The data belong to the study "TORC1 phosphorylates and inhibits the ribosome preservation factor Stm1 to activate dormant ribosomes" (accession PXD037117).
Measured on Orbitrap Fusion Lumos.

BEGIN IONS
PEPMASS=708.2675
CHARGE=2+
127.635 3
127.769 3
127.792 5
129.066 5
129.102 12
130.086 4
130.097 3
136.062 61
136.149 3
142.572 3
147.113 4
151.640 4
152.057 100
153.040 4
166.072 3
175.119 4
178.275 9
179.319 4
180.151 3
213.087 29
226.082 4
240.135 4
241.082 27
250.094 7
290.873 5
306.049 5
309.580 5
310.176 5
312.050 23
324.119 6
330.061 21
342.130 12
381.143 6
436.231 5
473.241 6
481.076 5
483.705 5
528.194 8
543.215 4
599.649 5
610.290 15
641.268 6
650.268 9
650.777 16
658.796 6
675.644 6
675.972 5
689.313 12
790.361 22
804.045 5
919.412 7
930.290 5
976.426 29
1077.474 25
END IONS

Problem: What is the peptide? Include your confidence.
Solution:
1. [Acetyl]-S[Phospho]ETGETSEYYK, near certain, 98%

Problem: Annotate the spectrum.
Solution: [(129.10, "y_1-H2O+"), (130.09, "y_1-NH3+"), (147.11, "y_1+"), (241.08, "b_2-H3PO4+"), (310.18, "y_2+"), (342.13, "b_3-H3PO4+"), (473.24, "y_3+"), (528.19, "b_5-H3PO4+"), (543.22, "internal SEYY"), (689.31, "y_5+"), (790.36, "y_6+"), (919.41, "y_7+"), (976.43, "y_8+"), (1077.47, "y_9+")]

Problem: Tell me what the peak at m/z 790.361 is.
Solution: The identity of the m/z 790.361 peak is y_6+: the last 6 residues (TSEYYK), charge 1+.